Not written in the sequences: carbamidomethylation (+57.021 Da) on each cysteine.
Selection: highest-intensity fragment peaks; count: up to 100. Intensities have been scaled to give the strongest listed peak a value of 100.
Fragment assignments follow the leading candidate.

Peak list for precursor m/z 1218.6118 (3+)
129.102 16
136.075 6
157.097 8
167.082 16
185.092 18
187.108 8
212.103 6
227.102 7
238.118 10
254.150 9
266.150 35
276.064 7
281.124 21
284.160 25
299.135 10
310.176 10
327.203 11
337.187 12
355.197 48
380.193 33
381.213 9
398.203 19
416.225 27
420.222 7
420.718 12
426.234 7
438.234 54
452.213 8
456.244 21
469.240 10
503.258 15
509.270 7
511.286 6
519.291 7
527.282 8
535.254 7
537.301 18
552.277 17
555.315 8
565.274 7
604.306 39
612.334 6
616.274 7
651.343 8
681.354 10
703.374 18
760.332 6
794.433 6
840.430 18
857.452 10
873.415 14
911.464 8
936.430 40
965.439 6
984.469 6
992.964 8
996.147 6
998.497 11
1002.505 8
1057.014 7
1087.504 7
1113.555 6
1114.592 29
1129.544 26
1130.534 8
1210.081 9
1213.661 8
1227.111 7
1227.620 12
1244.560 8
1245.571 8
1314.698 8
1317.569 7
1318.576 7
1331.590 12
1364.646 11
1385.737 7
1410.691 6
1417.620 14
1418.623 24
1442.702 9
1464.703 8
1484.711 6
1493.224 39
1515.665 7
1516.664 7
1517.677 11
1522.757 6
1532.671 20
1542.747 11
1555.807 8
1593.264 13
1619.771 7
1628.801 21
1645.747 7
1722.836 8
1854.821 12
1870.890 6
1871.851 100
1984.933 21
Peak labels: y4 416.225, y5 +S 503.258, y6 +T 604.306, y7 +V 703.374, y8 +H 840.430, y8²⁺ 420.718, y9 +A 911.464, y9²⁺ 456.244, y10 +S 998.497, y11 +M 1129.544, y11²⁺ 565.274, y12 +D 1244.560, y13 +S 1331.590, y14 +S 1418.623, y15 +N 1532.671, y16 +I 1645.747, y18 +PE 1871.851, y18²⁺ 936.430, y19 +I 1984.933, y19²⁺ 992.964, y20²⁺ +K 1057.014, y21²⁺ +L 1113.555, y23²⁺ +LN 1227.111, y25²⁺ +CD 1364.646, y27²⁺ +SI 1464.703, y28²⁺ +G 1493.224, y29²⁺ +V 1542.747, y30²⁺ +T 1593.264, y31²⁺ +A 1628.801, b2 +[+43.0058]-AP 212.103, b3 +S 299.135, b4 +V 398.203, b5 +A 469.240, b31²⁺ 1619.771, y15-NH3 1515.665, y18-NH3 1854.821, y19-NH3²⁺ 984.469, y28-NH3²⁺ 1484.711, b3-H2O 281.124, b4-H2O 380.193, b6-H2O 552.277, b7-H2O 651.343, b14-H2O 1410.691, VG-CO internal 129.102, VG internal 157.097, PS-H2O internal 167.082, PS internal 185.092, SV internal 187.108, PE internal 227.102, PSV-H2O internal 266.150, CD internal 276.064, PSV internal 284.160, PSVA internal 355.197, PSVATV internal 555.315, y23²⁺ 13C 1227.620, y12 13C 1245.571, y15-NH3 13C 1516.664, y15-NH3 13C2 1517.677
Proposed peptide: [+43.0058]-APSVATVGSICDLNLKIPEINSSDMSAHVTSPSGR, high
Modifications: carbamylation on the N-terminus | Elemental formula: C152H253N45O55S2 | Calculated monoisotopic mass: 3652.7825 Da | Error: +8.5 ppm | Matched intensity: 70% | Bonds covered: 26 of 34 | Protein match: Filamin-B (FLNB, O75369) | Location: 2105-2139 | Protein's organism: Homo sapiens | Measured neutral mass: 3652.814 Da | Order taken from the database: A1-P2, S9-I10, C11-D12, L13-N14, P18-E19, P32-R35

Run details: The sample is from Homo sapiens. The sample: clinical group: histologically normal; time: fetal; material: testis; extract: basic reversed-phase peptide fractionation; method: basic reversed-phase fractionation, LTQ Orbitrap Elite; fraction: 19. The proteins were cleaved with trypsin. Fragmentation | HCD.